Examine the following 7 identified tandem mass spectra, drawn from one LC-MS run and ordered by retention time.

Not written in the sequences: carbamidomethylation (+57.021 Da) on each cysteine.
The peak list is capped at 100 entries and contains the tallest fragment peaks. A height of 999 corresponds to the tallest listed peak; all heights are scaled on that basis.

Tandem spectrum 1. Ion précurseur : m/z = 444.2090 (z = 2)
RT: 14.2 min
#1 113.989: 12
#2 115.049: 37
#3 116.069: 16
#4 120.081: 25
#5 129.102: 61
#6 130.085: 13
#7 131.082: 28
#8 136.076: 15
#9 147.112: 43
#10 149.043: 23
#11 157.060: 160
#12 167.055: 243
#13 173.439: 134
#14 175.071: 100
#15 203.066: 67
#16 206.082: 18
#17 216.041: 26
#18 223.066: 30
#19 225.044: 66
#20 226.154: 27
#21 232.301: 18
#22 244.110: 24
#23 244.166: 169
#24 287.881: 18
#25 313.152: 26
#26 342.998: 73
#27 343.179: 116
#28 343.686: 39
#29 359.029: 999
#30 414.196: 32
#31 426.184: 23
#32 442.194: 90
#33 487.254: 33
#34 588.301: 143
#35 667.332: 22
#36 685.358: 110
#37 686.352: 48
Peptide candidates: {"SDPTNEPK": "high, 99%"}
Calculated monoisotopic mass: 886.4032 Da; Bonds covered: 5 of 7; Protein match: M18 family aminopeptidase (HMPREF0397_1392, D5RDV7); Taxon: Fusobacterium nucleatum
Peaks accounted for: y1-H2O (129.102), y1-NH3 (130.085), y1 (147.112), a2 (175.071), b2 (203.066), y2-H2O (226.154), y2 (244.166), internal-PTN (313.152), y6^2 (343.179), internal-PTNE (442.194), y4 (487.254), y5 (588.301), y6-H2O (667.332), y6 (685.358)

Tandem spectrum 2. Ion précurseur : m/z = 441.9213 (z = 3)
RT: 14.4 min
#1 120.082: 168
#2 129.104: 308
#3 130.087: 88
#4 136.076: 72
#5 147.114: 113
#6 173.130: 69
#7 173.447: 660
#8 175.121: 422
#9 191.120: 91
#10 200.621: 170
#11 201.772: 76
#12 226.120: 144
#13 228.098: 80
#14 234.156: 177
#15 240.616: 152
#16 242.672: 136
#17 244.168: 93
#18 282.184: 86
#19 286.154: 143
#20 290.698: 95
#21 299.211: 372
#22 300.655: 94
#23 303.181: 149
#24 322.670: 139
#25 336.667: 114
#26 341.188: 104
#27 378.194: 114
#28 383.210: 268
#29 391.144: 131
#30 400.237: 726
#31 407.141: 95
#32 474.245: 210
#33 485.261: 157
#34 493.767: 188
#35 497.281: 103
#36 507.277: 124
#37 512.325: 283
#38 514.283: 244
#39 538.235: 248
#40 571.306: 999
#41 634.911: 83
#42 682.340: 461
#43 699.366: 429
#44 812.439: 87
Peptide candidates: {"KKSPALQGNPQR": "high, 99%"}
Calculated monoisotopic mass: 1322.7419 Da; Bonds covered: 8 of 11; Protein match: Small ribosomal subunit protein uS12 (rpsL, Q8RIL9); Taxon: Fusobacterium nucleatum
Peaks accounted for: b2^2 (129.104), y1 (175.121), y3^2 (200.621), internal-PQ (226.120), internal-PAL (282.184), y5^2 (286.154), y2 (303.181), y3-NH3 (383.210), y3 (400.237), b5 (512.325), y4 (514.283), y5 (571.306), y6-NH3 (682.340), y6 (699.366), y7 (812.439)

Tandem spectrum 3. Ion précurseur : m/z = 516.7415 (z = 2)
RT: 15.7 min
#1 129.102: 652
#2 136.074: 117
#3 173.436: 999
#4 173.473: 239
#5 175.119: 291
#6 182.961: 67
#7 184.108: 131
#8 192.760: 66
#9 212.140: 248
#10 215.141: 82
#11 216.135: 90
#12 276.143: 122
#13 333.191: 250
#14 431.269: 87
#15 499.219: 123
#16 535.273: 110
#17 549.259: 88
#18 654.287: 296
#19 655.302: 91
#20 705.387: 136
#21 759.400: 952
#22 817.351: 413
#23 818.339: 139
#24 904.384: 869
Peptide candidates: {"KSYSNYDR": "high, 99%"}
Calculated monoisotopic mass: 1031.4672 Da; Bonds covered: 4 of 7; Protein match: TolC family protein (HMPREF0397_1344, D5RDQ9); Taxon: Fusobacterium nucleatum
Peaks accounted for: imm(Y) (136.074), y1 (175.119), b2 (216.135), y5 (654.287), y6 (817.351), y7 (904.384)

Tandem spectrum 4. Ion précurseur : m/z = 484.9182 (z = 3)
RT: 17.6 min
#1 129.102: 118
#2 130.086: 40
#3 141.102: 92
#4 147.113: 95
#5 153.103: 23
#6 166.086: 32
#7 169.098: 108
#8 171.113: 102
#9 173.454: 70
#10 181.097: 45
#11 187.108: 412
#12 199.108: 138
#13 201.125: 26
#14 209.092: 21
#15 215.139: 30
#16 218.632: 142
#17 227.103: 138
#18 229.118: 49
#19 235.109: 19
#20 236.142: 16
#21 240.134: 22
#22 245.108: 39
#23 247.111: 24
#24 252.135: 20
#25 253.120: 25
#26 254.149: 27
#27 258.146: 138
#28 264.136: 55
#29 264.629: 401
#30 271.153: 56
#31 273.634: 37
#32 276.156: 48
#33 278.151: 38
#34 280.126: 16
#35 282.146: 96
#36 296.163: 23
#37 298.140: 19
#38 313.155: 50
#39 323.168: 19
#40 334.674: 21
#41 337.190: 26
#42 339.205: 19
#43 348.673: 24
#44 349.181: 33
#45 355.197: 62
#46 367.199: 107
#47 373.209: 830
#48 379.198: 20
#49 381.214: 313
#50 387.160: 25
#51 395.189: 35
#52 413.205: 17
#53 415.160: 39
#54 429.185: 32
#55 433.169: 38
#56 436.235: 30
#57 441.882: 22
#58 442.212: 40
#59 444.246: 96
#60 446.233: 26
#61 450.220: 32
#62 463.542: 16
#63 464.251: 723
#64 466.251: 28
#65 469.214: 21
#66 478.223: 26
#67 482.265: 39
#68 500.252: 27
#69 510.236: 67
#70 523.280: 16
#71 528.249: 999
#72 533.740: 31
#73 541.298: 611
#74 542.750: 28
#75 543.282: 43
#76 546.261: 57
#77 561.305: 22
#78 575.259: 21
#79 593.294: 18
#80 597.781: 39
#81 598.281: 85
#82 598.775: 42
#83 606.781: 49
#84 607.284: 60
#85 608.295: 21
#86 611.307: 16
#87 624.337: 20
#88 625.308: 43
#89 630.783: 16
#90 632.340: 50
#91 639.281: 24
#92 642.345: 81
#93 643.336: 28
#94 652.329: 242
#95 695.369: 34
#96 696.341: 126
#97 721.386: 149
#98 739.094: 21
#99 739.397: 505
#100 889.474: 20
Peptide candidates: {"(ac)-KEVM(ox)PAPTPAPEK": "high, 99%"}
Calculated monoisotopic mass: 1451.7330 Da; Bonds covered: 9 of 12; Protein match: Major outer membrane protein (HMPREF0397_1003, D5RCR8); Taxon: Fusobacterium nucleatum
Peaks accounted for: y1-H2O (129.102), y1-NH3 (130.086), internal-PA-CO (141.102), y1 (147.113), internal-PA (169.098), b1 (171.113), internal-PT-H2O (181.097), y3^2 (187.108), internal-PT (199.108), internal-EV-CO (201.125), internal-PE-H2O (209.092), internal-PE (227.103), internal-EV (229.118), internal-VM(ox) (247.111), y2-H2O (258.146), b4-H2O^2 (264.629), y5^2 (271.153), b4^2 (273.634), y2 (276.156), internal-PTP-H2O (278.151), b2-H2O (282.146), internal-PTP (296.163), internal-APE (298.140), b5-H2O^2 (313.155), b6-H2O^2 (348.673), y3-H2O (355.197), internal-PAPT (367.199), y3 (373.209), b3-H2O (381.214), y4 (444.246), internal-PAPTP (464.251), b4-CH4SO (482.265), b4-H2O (528.249), y5 (541.298), b4 (546.261), internal-PTPAPE (593.294), y6-H2O (624.337), b5-H2O (625.308), y6 (642.345), b6-H2O (696.341), y7-H2O (721.386), y7 (739.397), y9-H2O (889.474)

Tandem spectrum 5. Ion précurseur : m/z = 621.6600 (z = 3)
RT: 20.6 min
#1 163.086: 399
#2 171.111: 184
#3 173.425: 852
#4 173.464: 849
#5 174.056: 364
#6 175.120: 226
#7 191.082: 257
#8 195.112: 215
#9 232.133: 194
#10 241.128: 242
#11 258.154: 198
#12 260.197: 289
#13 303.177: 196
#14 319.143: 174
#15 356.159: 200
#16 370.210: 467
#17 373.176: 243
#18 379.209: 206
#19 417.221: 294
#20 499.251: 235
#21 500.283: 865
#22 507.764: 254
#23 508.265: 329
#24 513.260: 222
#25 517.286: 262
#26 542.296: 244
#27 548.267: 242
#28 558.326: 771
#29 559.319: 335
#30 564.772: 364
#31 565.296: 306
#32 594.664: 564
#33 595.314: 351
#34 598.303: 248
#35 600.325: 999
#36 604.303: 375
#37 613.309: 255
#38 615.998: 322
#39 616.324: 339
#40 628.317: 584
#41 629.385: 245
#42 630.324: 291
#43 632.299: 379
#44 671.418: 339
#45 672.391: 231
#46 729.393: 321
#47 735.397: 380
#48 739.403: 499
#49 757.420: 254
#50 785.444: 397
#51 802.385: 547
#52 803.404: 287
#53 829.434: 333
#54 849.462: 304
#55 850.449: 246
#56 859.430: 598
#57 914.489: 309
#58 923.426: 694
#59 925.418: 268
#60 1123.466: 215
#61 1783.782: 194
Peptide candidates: {"TRIEKEQENISQM(ox)LK": "fairly high, 90%"}
Calculated monoisotopic mass: 1861.9568 Da; Bonds covered: 6 of 14; Protein match: Outer membrane autotransporter barrel domain protein (HMPREF0397_1639, D5REK4); Taxon: Fusobacterium nucleatum
Peaks accounted for: b2-NH3 (241.128), b2 (258.154), y2 (260.197), b6-H2O^2 (370.210), b6^2 (379.209), b8-NH3^2 (499.251), b4 (500.283), b8^2 (507.764), y5-CH4SO (558.326), precursor-CH4SO^3 (600.325), y5-H2O (604.303), y6 (735.397), b6-H2O (739.403), b6 (757.420), y7-CH4SO (785.444), b13^2 (802.385), y13^2 (803.404), y7 (849.462), y8-CH4SO (914.489)

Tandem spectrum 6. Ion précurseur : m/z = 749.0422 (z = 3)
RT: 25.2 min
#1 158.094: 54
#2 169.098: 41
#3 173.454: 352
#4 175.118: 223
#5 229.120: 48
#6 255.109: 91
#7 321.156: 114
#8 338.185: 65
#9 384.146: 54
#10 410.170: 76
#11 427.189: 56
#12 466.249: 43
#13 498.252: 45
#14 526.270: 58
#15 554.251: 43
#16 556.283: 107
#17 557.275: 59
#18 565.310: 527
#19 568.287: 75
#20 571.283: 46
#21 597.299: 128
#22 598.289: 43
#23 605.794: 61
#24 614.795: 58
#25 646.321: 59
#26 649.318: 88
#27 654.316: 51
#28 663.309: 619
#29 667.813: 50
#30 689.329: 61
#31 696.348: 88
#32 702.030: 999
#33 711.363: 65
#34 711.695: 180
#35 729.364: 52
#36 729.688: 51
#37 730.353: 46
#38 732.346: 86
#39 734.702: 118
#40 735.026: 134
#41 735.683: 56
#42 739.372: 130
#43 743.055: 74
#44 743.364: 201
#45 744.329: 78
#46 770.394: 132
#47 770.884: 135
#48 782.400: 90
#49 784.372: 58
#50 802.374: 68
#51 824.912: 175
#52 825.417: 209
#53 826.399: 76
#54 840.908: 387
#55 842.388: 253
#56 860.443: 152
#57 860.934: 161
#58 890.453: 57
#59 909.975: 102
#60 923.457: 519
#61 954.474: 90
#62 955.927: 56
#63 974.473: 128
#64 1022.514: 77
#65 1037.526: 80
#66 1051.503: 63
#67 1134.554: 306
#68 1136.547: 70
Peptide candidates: {"DREVTPAWRPNGSVDVQYR": "fairly high, 90%"}
Calculated monoisotopic mass: 2244.1036 Da; Bonds covered: 6 of 18; Protein match: Major outer membrane protein (PSR69_01765, A0AAX3MBK8); Taxon: Fusobacterium nucleatum
Peaks accounted for: y1-NH3 (158.094), y1 (175.118), b2-NH3 (255.109), y2-NH3 (321.156), y2 (338.185), b3-NH3 (384.146), y3 (466.249), b9^2 (556.283), y4 (565.310), y5-NH3 (663.309), y12-NH3^2 (730.353), precursor-NH3^3 (743.364), b15^2 (840.908), b16^2 (890.453), y8 (923.457), b17^2 (954.474), y10 (1134.554)

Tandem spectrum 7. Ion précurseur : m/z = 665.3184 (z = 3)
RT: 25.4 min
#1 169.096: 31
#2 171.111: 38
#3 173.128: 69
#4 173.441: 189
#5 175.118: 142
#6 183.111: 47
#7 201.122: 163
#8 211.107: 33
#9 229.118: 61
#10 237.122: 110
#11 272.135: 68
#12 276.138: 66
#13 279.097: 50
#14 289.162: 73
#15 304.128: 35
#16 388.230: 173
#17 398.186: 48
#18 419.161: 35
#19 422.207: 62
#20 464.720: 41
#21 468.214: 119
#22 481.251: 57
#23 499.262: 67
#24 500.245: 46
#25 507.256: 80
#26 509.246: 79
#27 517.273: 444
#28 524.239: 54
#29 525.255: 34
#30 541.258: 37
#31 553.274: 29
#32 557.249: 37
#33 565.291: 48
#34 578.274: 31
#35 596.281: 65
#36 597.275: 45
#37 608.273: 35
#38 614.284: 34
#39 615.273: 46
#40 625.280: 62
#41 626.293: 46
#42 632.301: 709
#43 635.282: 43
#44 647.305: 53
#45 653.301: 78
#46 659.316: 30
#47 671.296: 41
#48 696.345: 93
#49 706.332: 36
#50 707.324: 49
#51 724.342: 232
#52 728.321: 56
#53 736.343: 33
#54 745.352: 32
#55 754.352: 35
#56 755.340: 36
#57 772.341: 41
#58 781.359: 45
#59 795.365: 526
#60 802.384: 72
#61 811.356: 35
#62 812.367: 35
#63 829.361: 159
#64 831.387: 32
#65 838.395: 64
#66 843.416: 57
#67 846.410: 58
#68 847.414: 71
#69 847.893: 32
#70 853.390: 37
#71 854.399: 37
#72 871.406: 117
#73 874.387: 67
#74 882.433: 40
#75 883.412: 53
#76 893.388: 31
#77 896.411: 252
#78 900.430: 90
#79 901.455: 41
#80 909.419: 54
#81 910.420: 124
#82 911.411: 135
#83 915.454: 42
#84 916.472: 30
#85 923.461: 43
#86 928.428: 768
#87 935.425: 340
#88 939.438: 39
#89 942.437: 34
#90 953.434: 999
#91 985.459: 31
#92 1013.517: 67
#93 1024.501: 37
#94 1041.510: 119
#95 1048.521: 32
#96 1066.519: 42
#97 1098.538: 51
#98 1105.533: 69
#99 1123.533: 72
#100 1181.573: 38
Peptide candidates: {"VTGNHSGAFGIGTYDEVNR": "high, 99%"}
Calculated monoisotopic mass: 1992.9290 Da; Bonds covered: 15 of 18; Protein match: Hep/Hag repeat protein (HMPREF0397_0591, D5RBK6); Taxon: Fusobacterium nucleatum
Peaks accounted for: internal-GI (171.111), a2 (173.128), y1 (175.118), b2-H2O (183.111), b2 (201.122), internal-EV-H2O (211.107), internal-EV (229.118), y2-NH3 (272.135), internal-YD (279.097), y2 (289.162), y3 (388.230), y6^2 (398.186), b10^2 (464.720), y8-H2O^2 (468.214), a5 (481.251), y4-H2O (499.262), y4-NH3 (500.245), b5 (509.246), y4 (517.273), y9-NH3^2 (525.255), b12-NH3^2 (541.258), y10-H2O^2 (553.274), b6-H2O (578.274), b6 (596.281), y5-H2O (614.284), y5-NH3 (615.273), y5 (632.301), b7 (653.301), precursor-H2O^3 (659.316), a8 (696.345), b8-H2O (706.332), b8 (724.342), y6 (795.365), a9 (843.416), b17^2 (853.390), b9 (871.406), y7 (896.411), a10 (900.430), b18^2 (910.420), b10-NH3 (911.411), b10 (928.428), y8-H2O (935.425), y8 (953.434), a11 (1013.517), b11 (1041.510), y9 (1066.519), b12 (1098.538), y10-H2O (1105.533), y10 (1123.533), b13-H2O (1181.573)

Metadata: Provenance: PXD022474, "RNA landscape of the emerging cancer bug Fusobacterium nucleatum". The specimen is from Fusobacterium nucleatum subsp. nucleatum ATCC 23726. The study maps the RNA landscape of Fusobacterium nucleatum and tests the regulatory sRNA FoxI by proteomics. Total protein or outer membrane fractions were analysed from bacteria carrying an empty vector, a FoxI overexpression plasmid, or a plasmid expressing the mutant FoxI-3C, with a gel region of interest analysed. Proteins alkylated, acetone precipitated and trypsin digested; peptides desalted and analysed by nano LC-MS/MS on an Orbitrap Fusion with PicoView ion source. Sample conditions: strain: ATCC 23726. Enzymatic digestion was performed using trypsin. These are HCD spectra acquired on Orbitrap Fusion.